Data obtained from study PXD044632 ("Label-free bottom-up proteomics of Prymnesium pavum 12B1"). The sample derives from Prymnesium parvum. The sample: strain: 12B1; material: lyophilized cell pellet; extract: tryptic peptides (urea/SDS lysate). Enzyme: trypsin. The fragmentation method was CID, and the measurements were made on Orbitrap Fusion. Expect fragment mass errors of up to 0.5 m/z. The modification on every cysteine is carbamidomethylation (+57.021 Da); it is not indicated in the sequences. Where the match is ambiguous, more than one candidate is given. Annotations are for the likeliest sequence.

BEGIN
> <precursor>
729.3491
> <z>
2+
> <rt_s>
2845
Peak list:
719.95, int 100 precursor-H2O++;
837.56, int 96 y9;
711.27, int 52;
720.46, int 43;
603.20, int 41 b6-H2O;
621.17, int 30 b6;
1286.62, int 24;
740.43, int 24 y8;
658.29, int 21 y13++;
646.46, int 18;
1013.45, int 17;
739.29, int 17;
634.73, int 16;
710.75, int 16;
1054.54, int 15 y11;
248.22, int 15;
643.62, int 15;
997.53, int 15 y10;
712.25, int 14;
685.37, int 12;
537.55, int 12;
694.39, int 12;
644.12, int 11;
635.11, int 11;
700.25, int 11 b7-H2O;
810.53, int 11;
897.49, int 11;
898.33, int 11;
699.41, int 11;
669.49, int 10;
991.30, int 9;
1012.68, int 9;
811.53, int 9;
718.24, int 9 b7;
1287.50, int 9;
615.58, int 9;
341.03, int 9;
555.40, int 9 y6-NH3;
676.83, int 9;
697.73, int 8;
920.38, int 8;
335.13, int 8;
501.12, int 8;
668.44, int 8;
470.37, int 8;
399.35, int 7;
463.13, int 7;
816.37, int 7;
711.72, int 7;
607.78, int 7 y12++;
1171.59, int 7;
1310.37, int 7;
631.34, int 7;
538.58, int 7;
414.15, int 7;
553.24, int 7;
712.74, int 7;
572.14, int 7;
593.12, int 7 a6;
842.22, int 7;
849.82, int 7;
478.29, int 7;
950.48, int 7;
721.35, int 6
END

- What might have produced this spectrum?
  AATCGCPPAALAAAR (99%)

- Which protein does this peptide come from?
  Sulfotransferase (AB1Y20_014832, A0AB34JYU9), residues 226 to 240.